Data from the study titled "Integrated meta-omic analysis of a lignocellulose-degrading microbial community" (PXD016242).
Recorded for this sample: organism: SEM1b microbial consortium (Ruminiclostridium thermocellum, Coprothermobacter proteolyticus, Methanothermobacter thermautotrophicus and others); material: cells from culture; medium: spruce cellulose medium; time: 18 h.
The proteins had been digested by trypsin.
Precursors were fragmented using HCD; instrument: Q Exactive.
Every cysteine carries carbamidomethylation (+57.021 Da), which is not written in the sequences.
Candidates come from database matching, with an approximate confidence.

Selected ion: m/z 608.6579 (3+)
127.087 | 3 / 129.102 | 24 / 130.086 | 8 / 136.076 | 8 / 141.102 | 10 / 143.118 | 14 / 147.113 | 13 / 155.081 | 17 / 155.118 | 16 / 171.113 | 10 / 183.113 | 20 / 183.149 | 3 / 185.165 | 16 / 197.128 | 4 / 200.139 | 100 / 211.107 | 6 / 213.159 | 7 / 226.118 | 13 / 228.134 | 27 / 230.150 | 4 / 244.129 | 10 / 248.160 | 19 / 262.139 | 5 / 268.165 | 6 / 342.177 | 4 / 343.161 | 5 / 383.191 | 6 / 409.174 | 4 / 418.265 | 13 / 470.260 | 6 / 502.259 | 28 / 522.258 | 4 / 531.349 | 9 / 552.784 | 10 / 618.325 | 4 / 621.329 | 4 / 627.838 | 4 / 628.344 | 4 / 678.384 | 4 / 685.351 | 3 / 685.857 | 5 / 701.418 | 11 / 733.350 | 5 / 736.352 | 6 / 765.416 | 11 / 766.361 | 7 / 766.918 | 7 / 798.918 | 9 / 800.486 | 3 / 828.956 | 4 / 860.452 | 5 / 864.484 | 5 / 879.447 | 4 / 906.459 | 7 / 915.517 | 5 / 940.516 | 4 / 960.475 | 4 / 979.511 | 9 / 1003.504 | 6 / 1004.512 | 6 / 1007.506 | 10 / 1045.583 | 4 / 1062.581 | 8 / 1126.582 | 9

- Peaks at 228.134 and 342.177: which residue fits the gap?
  Gap 114.043: asparagine (N), residue mass 114.043.

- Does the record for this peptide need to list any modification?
  Yes: oxidation on M11.

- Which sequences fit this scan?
  NINLDKFDVSM[Oxidation]IGITK
How sure: 99%

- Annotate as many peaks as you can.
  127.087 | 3 ? / 129.102 | 24 y1-H2O+ / 130.086 | 8 y1-NH3+ / 136.076 | 8 ? / 141.102 | 10 ? / 143.118 | 14 int. IG-CO / 147.113 | 13 y1+ / 155.081 | 17 ? / 155.118 | 16 ? / 171.113 | 10 int. IG / 183.113 | 20 ? / 183.149 | 3 ? / 185.165 | 16 ? / 197.128 | 4 ? / 200.139 | 100 a2+ / 211.107 | 6 b2-NH3+ / 213.159 | 7 ? / 226.118 | 13 ? / 228.134 | 27 b2+ / 230.150 | 4 y2-H2O+ / 244.129 | 10 int. DK / 248.160 | 19 y2+ / 262.139 | 5 ? / 268.165 | 6 ? / 342.177 | 4 b3+ / 343.161 | 5 int. NLD / 383.191 | 6 ? / 409.174 | 4 ? / 418.265 | 13 y4+ / 470.260 | 6 ? / 502.259 | 28 ? / 522.258 | 4 ? / 531.349 | 9 y5+ / 552.784 | 10 ? / 618.325 | 4 ? / 621.329 | 4 ? / 627.838 | 4 y11++ / 628.344 | 4 y11++ isotope / 678.384 | 4 y6+ / 685.351 | 3 y12++ / 685.857 | 5 y12++ isotope / 701.418 | 11 y7-CH4SO+ / 733.350 | 5 ? / 736.352 | 6 ? / 765.416 | 11 y7+ / 766.361 | 7 ? / 766.918 | 7 y14-CH4SO++ / 798.918 | 9 y14++ / 800.486 | 3 y8-CH4SO+ / 828.956 | 4 ? / 860.452 | 5 ? / 864.484 | 5 y8+ / 879.447 | 4 ? / 906.459 | 7 ? / 915.517 | 5 y9-CH4SO+ / 940.516 | 4 ? / 960.475 | 4 b8+ / 979.511 | 9 y9+ / 1003.504 | 6 ? / 1004.512 | 6 ? / 1007.506 | 10 ? / 1045.583 | 4 ? / 1062.581 | 8 y10-CH4SO+ / 1126.582 | 9 y10+
Further peaks fit a co-eluting peptide: VLPGIDVLM[Oxidation]DK (2+, m/z 608.34): b2+ = 213.159, y2+ = 262.139, y3+ = 409.174, y4+ = 522.258, y5+ = 621.329, y6+ = 736.352, y8+ = 906.459